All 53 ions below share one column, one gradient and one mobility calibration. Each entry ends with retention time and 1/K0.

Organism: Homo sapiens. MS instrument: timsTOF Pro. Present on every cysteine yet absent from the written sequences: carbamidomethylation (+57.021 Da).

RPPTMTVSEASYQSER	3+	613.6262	33.5	0.827
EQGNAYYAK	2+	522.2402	15.3	0.872
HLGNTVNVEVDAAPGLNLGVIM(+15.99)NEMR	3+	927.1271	80.8	1.049
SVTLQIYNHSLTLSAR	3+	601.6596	63.5	0.882
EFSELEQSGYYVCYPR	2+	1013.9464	65.8	1.175
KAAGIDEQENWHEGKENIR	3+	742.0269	28.3	0.950
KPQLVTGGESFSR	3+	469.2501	32.2	0.768
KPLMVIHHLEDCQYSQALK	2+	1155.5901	46.0	1.269
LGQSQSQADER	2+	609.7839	10.9	0.900
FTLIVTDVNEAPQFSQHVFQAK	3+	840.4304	80.7	1.074
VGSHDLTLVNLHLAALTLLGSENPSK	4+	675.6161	90.8	0.871
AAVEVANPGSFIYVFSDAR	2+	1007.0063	92.1	1.186
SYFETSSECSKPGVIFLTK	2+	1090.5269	62.1	1.253
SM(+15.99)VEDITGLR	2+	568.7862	43.5	0.887
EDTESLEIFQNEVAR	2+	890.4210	67.3	1.107
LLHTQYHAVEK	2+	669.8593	20.0	0.981
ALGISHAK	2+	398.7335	6.7	0.787
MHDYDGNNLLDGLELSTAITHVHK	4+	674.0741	72.3	0.933
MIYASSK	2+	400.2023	17.7	0.771
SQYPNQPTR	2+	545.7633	18.1	0.864
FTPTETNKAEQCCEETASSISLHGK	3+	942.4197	41.5	1.105
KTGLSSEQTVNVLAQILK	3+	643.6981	78.3	0.940
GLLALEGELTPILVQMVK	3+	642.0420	108.1	0.941
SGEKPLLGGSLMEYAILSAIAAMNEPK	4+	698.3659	109.8	0.994
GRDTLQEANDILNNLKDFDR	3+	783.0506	79.5	1.020
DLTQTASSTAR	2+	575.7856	26.7	0.883
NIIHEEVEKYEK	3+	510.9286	35.7	0.804
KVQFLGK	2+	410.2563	22.6	0.773
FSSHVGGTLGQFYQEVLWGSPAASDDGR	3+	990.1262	86.7	1.027
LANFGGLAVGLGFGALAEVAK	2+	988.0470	104.7	1.231
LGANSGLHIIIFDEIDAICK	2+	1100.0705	92.9	1.244
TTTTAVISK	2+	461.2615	20.5	0.805
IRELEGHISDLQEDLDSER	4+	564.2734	54.3	0.802
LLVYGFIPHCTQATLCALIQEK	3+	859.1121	93.0	0.991
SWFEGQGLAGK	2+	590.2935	51.6	0.920
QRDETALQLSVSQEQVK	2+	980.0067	43.7	1.153
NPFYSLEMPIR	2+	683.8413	74.6	0.967
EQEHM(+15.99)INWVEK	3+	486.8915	32.2	0.788
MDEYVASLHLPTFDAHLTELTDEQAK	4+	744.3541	83.7	0.988
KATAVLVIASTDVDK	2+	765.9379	47.2	1.050
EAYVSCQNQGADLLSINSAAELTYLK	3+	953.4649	87.9	1.175
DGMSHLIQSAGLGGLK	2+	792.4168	65.5	1.080
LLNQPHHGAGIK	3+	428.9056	17.5	0.788
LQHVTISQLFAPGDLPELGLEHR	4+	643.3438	84.7	0.950
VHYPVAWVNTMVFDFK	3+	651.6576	89.0	0.864
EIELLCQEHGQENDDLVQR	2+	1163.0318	53.4	1.277
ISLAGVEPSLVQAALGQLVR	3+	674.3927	106.0	0.962
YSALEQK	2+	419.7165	17.2	0.797
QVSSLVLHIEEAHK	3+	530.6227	43.7	0.807
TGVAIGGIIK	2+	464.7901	50.7	0.820
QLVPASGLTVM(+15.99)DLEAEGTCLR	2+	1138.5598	78.5	1.262
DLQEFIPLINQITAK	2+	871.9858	102.9	1.077
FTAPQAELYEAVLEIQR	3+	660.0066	92.6	0.925